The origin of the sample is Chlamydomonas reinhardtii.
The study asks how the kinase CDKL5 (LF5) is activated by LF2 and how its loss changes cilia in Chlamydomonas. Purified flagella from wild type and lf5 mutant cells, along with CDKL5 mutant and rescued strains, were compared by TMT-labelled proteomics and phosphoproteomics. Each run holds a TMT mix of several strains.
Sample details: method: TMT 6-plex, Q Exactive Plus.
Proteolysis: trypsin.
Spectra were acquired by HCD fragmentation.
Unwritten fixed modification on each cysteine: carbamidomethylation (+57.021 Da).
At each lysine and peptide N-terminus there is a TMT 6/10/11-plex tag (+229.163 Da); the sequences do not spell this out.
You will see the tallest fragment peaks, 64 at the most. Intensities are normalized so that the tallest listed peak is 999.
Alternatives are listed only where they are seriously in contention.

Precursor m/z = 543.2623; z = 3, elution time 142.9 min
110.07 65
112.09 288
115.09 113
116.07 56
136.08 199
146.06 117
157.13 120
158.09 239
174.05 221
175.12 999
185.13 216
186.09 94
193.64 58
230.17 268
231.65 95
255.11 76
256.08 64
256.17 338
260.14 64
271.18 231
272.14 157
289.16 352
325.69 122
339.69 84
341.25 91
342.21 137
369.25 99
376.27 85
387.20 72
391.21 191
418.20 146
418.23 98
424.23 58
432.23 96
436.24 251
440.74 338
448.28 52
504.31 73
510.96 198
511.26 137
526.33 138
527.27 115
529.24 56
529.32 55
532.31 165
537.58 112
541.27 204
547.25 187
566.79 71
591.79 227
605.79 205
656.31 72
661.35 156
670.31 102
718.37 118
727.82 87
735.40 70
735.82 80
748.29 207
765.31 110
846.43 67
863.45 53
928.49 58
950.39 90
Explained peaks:
ion	m/z
y1	175.12
y2	289.16
y3	418.20
y4	547.25
y5	765.31
y7	950.39
b1^2	193.64
b3^2	339.69
b4	735.40
b5	863.45
b5^2	432.23
b6^2	541.27
b7^2	605.79
b8^2	670.31
y1-17	158.09
y2-17	272.14
y4-18	529.24
y5-17	748.29
b2-17	532.31
b3-17	661.35
b4-17	718.37
b5-17	846.43
p-17^3	537.58
int. GQ	186.09
imm(R-17)	112.09
imm(Y)	136.08
tag ion	230.17
Sequence: RYEGQW(diox)EENR
P(correct): 90%
Other contenders: none in contention
Modifications: dioxidation on W6
Molecular formula: C66[13C]4H103N20[15N]O24
Calculated monoisotopic mass: 1626.7589 Da
Intensity explained: 51%
Backbone bonds with an ion: 8 of 9
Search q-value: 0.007
Precursor neutral mass: 1626.765 Da
Order not fixed by the main ion series: Y2-E3